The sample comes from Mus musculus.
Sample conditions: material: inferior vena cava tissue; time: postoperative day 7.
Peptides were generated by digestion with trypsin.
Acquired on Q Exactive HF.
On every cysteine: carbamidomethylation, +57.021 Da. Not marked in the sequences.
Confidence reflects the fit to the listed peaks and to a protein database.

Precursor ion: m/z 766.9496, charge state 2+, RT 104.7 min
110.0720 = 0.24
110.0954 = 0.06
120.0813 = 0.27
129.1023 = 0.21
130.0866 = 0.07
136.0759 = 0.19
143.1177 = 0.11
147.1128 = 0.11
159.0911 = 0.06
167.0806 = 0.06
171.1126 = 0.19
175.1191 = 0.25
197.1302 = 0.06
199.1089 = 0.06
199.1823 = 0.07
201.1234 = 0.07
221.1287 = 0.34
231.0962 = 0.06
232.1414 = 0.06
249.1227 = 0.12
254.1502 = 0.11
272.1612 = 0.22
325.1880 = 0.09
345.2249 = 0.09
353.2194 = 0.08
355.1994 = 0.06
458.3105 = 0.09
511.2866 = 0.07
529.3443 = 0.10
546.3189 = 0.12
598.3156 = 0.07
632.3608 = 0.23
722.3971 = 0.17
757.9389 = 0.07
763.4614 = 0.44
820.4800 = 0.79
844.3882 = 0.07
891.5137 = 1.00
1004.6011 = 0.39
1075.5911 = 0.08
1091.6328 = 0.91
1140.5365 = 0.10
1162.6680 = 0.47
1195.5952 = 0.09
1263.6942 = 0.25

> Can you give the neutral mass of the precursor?
It comes to 1531.885 Da, via (m/z − 1.00728) × 2.

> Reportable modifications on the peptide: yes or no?
The answer is no.

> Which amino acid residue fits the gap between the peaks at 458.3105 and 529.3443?
They sit 71.0338 apart, and that matches alanine (A) (residue mass 71.0371).

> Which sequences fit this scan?
VGLTASLAGPHAILGR
How sure: almost certain

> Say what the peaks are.
imm. H = 110.0720, a2 = 129.1023, internal GL-CO = 143.1177, internal GL = 171.1126, y1 = 175.1191, internal SL = 201.1234, y2 = 232.1414, internal GLT-H2O = 254.1502, internal GLT = 272.1612, y3 = 345.2249, b4-H2O = 353.2194, y4 = 458.3105, b6-H2O = 511.2866, y5 = 529.3443, y11^2 = 546.3189, y13^2 = 632.3608, precursor-H2O^2 = 757.9389, y7 = 763.4614, y8 = 820.4800, y9 = 891.5137, y10 = 1004.6011, b12 = 1075.5911, y11 = 1091.6328, y12 = 1162.6680

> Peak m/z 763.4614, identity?
m/z 763.4614 corresponds to y7, i.e. the last 7 residues (PHAILGR), charge 1+.

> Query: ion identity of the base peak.
The signal at m/z 891.5137 corresponds to y9, namely the last 9 residues (AGPHAILGR), charge 1+.